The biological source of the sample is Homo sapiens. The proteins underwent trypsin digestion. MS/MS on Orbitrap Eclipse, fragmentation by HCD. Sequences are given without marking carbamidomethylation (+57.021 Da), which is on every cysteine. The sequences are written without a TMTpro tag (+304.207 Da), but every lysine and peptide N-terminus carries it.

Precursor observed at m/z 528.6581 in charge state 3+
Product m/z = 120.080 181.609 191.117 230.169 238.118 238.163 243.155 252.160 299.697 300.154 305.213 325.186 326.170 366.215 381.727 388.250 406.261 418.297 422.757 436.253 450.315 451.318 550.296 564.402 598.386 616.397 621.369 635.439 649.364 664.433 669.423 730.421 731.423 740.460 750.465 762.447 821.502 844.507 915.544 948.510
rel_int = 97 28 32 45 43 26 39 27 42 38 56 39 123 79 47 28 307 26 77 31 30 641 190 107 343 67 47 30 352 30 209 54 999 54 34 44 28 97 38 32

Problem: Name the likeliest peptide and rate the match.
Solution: TPLDLAAFK (prob. 99%)

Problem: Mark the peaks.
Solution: imm(F) = 120.08, y2 2+ = 299.70, int DLA = 300.15, intact tag = 305.21, int PLD = 326.17, b1 = 406.26, y1 = 451.32, y2 = 598.39, b3 = 616.40, y3 = 669.42, b4 = 731.42, y4 = 740.46, b5 = 844.51, b6 = 915.54

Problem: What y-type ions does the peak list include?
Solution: y1, y2, y3 and y4.